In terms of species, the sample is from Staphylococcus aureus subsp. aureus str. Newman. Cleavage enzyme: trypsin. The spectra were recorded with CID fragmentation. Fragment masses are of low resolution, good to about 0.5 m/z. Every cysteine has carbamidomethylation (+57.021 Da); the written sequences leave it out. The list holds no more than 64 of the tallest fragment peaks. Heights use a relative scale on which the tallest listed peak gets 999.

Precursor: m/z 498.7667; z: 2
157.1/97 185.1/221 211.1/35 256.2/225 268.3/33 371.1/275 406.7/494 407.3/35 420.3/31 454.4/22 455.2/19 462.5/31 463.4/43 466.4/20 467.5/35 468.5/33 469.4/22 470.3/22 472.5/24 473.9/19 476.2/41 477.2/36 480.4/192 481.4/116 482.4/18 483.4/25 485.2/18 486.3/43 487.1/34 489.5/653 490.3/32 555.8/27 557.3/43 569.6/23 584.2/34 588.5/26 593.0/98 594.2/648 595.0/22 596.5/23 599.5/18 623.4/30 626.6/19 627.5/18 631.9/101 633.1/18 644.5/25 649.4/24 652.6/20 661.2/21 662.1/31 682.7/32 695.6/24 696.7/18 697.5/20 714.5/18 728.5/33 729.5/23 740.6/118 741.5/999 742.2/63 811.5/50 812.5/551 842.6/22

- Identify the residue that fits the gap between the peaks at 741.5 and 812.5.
  Delta = 71.0; match: alanine (A) (residue mass 71.0).

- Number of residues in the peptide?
  Its length is 9 residues.

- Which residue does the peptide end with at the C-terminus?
  Lysine, K.

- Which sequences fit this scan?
  1. ALAPLCDTK[Label:13C(6)15N(2)] (confidence 99%)

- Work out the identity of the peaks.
  a2 = 157.1, b2 = 185.1, b3 or y2 = 256.2, y3 = 371.1, y7++ = 406.7, b5 = 466.4, parent-H2O++ = 489.5, y6 = 741.5, y7 = 812.5, b8 = 842.6

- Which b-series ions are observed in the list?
  b2, b5 and b8.